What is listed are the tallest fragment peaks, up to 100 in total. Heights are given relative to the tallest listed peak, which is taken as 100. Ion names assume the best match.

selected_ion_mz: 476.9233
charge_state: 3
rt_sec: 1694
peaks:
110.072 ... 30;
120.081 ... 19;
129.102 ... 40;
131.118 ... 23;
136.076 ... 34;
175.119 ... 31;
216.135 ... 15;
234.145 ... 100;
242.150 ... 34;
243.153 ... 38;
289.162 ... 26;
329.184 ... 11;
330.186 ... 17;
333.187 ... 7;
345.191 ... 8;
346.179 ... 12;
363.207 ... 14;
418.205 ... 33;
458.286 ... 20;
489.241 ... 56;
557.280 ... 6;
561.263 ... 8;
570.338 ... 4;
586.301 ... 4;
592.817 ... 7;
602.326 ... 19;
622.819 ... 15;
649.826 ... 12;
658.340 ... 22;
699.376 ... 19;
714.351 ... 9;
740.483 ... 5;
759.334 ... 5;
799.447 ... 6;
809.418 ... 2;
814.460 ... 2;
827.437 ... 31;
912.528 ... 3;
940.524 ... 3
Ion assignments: 175.12 = y1 +R; 289.16 = y3 +GG; 418.21 = y4 +E; 489.24 = y5 +A; 602.33 = y6 +L; 622.82 = y12^2+; 658.34 = y13^2+ +A; 570.34 = b6; 699.38 = b7 +E; 827.44 = b8 +Q; 940.52 = b9 +L; 649.83 = y13-17^2+; 799.45 = a8; 912.53 = a9
Interpretation: IATRGAEQLAEGGR, very high, 99%
Chemical formula: C58H101N21O21 | Calculated mass: 1427.7481 Da | Precursor error: -0.0 ppm | Intensity explained: 37% | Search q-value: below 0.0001 | Source protein: RNA cytosine C(5)-methyltransferase NSUN2 (Nsun2, Q1HFZ0) | Residues the ladder does not order: T3-A6

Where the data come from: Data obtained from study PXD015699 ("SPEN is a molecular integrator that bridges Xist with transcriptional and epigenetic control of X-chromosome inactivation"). This one is from Mus musculus. Sample details: material: nuclear extract; extract: GFP-trap immunoprecipitate. Digestion of the proteins employed trypsin. How were the spectra acquired? On Q Exactive HF-X, using HCD.